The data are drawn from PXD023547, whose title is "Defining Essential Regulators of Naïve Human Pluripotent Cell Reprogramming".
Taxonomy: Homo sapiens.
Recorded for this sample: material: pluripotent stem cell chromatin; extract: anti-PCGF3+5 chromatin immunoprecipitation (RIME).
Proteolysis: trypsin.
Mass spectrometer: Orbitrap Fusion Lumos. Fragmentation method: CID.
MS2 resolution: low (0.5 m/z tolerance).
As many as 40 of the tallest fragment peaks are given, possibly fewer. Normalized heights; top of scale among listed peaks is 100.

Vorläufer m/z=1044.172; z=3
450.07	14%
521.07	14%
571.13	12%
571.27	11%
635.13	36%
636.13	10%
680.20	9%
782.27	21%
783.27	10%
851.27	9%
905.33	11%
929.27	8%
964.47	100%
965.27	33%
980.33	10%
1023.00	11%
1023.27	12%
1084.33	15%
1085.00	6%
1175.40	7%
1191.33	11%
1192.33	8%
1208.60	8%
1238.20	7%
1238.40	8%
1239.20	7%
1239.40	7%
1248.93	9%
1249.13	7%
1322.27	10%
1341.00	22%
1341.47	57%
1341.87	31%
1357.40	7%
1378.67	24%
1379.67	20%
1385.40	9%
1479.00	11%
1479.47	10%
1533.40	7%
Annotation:
450.07 y3
521.07 y4
635.13 y5
782.27 y6
929.27 y7
1175.40 y9
1322.27 y10
1084.33 y18++
1357.40 y23++
680.20 b3
851.27 b5
964.47 b6
1208.60 b8
1378.67 b10
905.33 b14++
1248.93 b19++
1341.47 b21++
1479.00 b23++
636.13 y5 isotope
783.27 y6 isotope
965.27 b6 isotope
1379.67 b10 isotope
Peptide call: [TMTpro]-LYVGNIPFGITEEAM[Oxidation]MDFFNAQM[Oxidation]R
Estimated probability: 0.55
Runners-up: [TMTpro]-LYVGNIPFGITEEAMM[Oxidation]DFFNAQM[Oxidation]R (0.45)
Protein match: Splicing factor U2AF 65 kDa subunit (U2AF2, P26368); Location: 151-174; Species: Homo sapiens